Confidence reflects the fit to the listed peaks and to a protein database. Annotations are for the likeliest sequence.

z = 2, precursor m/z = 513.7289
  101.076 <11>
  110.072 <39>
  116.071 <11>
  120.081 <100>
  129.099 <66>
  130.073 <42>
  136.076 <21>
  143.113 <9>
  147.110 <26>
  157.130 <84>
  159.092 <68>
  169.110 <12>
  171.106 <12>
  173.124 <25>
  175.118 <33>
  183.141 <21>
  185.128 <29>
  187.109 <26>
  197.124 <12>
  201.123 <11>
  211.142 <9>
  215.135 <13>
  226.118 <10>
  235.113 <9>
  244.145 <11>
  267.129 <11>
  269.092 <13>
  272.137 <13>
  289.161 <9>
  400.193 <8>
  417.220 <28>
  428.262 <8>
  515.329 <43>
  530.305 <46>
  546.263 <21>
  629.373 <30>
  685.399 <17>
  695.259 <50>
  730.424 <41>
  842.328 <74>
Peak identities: 175.118 = y1, 289.161 = y2, 417.220 = y3, 546.263 = y4, 695.259 = y5, 842.328 = y6, 185.128 = b2, 272.137 = y2-17, 400.193 = y3-17, 120.081 = imm F
Putative peptide: AIFC(+45.99)EQNR (confident)
Backbone bonds with an ion: 6 of 7
Neutral mass: 1025.443 Da

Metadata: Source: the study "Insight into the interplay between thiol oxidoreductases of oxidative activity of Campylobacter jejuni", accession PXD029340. Source species: Campylobacter jejuni subsp. jejuni 81116. Sample details: strain: 81116; genome: CP000814; material: cells; extract: periplasmic proteins (osmotic shock, TCA precipitation); medium: BHI with 5% fetal bovine serum; time: 16-18 h; setting: microaerobic, 37 °C. enzyme=trypsin. Instrument = Q Exactive.